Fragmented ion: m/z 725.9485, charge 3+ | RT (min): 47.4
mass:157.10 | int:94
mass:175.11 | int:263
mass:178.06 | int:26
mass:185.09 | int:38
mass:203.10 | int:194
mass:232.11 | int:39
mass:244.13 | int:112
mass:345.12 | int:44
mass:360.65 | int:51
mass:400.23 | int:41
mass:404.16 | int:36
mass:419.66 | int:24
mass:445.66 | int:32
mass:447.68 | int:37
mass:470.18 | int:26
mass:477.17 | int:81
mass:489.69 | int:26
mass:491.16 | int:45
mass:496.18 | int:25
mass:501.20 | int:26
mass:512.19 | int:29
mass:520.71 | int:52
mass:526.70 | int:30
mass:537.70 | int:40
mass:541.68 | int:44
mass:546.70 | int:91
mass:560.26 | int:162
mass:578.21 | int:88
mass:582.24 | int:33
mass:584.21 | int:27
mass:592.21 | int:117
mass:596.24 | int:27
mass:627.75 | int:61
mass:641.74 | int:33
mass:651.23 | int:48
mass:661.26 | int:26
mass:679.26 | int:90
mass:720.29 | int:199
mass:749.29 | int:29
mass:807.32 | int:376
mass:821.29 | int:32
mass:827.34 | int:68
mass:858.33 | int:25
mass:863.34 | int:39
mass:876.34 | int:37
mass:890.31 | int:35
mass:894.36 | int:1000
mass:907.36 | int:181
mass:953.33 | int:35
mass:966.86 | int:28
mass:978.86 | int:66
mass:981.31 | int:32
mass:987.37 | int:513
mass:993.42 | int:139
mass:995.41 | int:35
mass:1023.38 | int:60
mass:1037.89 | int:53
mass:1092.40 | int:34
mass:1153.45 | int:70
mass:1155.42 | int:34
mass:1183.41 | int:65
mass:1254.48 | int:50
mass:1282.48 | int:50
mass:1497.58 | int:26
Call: TTC[Carbamidomethyl]C[Carbamidomethyl]RPSC[Carbamidomethyl]C[Carbamidomethyl]VSSC[Carbamidomethyl]C[Carbamidomethyl]RPQ, 99%
Modifications: carbamidomethylation on C3, carbamidomethylation on C4, carbamidomethylation on C8, carbamidomethylation on C9, carbamidomethylation on C13 and carbamidomethylation on C14
Formula: C79H134N30O30S6
Theoretical neutral mass: 2174.8206 Da
Precursor error: +1.4 ppm
Measured neutral mass: 2174.824 Da
Specificity: one end was not made by the enzyme
What each peak is:
  894.36 y7
  987.37 y15(2+)
  807.32 y6
  175.11 a2
  720.29 y5
  203.10 b2
  907.36 y14(2+)
  560.26 y4
  993.42 y8
  592.21 b9(2+)
  244.13 y2
  679.26 b5
  1153.45 y9
  827.34 y13(2+)
  978.86 y15-17(2+)
  1183.41 b9
  1023.38 b8
  1037.89 y16(2+)
  360.65 y5(2+)
  1254.48 a10
  1282.48 b10
  345.12 b3-18
  400.23 y3
  863.34 b7
  185.09 b2-18
  876.34 y7-18
  447.68 y7(2+)
  404.16 y6(2+)
  641.74 b10(2+)
  749.29 y12(2+)
  512.19 b8(2+)
  966.86 b15(2+)
  661.26 b5-18
  1497.58 y12

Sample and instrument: Organisms in this study: Homo sapiens and Mus musculus. Digestion protease: trypsin. Mass spectrometer: Q Exactive.